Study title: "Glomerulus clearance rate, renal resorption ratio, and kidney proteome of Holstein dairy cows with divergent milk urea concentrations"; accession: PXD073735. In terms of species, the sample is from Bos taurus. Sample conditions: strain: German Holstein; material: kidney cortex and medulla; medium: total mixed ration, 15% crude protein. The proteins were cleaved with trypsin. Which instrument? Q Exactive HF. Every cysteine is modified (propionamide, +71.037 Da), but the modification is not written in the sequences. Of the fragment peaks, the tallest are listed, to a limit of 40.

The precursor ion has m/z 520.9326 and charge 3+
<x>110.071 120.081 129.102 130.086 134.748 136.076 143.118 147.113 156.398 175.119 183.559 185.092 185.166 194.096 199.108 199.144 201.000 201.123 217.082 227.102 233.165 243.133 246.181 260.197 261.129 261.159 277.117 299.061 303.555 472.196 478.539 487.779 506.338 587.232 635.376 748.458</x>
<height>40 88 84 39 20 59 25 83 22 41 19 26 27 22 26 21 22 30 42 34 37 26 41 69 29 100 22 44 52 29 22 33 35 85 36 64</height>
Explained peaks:
y1 147.113
y2 246.181
y4 506.338
y5 635.376
y6 748.458
y8++ 487.779
b2 185.092
b6 587.232
y1-H2O 129.102
y1-NH3 130.086
immonium F 120.081
Putative peptide: PSSEADPEIELFVK (very high)
Chemical formula: C70H109N15O25
Explained intensity: 41%
Organism: Bos taurus